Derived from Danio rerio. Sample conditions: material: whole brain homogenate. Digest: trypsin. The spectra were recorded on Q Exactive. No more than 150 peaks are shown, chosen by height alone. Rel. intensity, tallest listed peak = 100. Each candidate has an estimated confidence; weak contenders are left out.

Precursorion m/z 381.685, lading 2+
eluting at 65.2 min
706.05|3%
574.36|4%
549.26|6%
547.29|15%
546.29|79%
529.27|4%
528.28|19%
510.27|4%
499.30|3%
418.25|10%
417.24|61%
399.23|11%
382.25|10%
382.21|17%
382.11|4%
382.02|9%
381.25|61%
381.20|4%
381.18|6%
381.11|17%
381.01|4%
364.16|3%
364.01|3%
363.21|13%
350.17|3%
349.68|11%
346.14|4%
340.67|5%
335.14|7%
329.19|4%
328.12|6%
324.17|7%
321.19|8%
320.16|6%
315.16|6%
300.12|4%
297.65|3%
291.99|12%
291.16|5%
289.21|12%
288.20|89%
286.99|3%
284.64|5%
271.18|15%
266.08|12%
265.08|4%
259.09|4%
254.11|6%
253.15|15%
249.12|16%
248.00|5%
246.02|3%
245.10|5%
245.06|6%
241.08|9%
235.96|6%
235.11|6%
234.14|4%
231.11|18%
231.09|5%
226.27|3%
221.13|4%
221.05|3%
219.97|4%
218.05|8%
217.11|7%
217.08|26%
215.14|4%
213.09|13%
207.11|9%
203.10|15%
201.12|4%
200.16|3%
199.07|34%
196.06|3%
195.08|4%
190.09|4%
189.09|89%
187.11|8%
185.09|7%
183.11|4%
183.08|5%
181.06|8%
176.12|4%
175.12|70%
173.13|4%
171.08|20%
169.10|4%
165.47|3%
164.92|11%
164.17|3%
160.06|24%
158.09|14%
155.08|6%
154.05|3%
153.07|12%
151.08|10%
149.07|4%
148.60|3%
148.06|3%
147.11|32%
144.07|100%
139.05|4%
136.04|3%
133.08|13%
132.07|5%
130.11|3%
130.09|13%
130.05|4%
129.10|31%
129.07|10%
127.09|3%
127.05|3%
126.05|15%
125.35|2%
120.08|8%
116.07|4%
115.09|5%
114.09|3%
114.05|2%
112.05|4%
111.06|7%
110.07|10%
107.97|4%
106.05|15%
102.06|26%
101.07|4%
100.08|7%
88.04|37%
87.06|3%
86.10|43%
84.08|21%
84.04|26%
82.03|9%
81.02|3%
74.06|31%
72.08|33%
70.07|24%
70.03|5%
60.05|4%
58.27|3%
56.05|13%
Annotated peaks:
m/z 147.11: y1+ +K
m/z 234.14: y2+ +S
m/z 546.29: y5+ +TNP
m/z 217.08: b2+ +TD
m/z 129.10: y1-H2O+
m/z 130.09: y1-NH3+
m/z 528.28: y5-H2O+
m/z 529.27: y5-NH3+
m/z 199.07: b2-H2O+
m/z 300.12: b3-H2O+
m/z 74.06: a1+
m/z 189.09: a2+
m/z 60.05: Imm-S
m/z 70.07: Imm-P
m/z 84.08: Imm-K-NH3
m/z 87.06: Imm-N
m/z 88.04: Imm-D
m/z 130.11: y1-H2O+ 13C
m/z 190.09: a2+ 13C
m/z 547.29: y5+ 13C
Call: TDTNPSK - 65%; another sequence or form - 35%